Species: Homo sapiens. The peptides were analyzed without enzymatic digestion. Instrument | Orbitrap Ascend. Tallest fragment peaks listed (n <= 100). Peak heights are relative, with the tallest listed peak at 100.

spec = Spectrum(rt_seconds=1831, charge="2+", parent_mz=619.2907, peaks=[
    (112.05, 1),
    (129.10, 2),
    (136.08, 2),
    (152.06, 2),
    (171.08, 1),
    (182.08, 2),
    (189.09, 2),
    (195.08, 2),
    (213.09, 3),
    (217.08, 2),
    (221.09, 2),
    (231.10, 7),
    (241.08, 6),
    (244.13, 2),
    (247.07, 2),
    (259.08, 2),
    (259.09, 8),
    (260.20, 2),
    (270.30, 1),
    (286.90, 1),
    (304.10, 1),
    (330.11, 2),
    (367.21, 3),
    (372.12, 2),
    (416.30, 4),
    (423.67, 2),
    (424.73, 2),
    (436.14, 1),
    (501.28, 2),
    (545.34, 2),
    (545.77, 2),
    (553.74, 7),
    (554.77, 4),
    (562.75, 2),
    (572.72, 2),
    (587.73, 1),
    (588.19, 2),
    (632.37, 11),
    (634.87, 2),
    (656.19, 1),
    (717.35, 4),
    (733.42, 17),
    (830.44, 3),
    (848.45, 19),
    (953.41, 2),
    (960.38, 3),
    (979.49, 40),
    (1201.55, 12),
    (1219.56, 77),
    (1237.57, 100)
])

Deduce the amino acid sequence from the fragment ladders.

With m/z 619.2907 and charge 2+, the precursor has a neutral mass of 1236.567 Da.

y ladder as read from the C-terminus, with water plus a proton (19.018) as the base:
y2 260.20: +241.18 = a gap that could be K + L/I
y3 416.30: +156.10 = R
y4 545.34: +129.04 = E
y5 632.37: +87.03 = S
y6 733.42: +101.05 = T
y7 848.45: +115.03 = D
y8 979.49: +131.04 = M
From: last y ion; to: whole peptide (MH+); difference: 258.08 = perhaps E + E

What the steps support is <gap 258.08>MDTSER<gap 241.18>; they leave the rest open.

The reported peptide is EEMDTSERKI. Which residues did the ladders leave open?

EE weighs 258.085, for the gap of 258.08.
KI weighs 241.179, for the gap of 241.18.
Peptide mass: 1236.566 Da (calculated).

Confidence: near certain
Matched peaks: precursor at 1237.57, y8 at 979.49, y7 at 848.45, y6 at 733.42, y5 at 632.37, b2 at 259.09, b9^2 at 553.74, a2 at 231.10, b2-H2O at 241.08, y3 at 416.30, y9^2 at 554.77, y6^2 at 367.21, y7-H2O at 830.44, b8-H2O at 960.38, b5-H2O at 588.19, b3-H2O at 372.12, y9-H2O^2 at 545.77, y7^2 at 424.73, y4 at 545.34, int(SERK) at 501.28, y2 at 260.20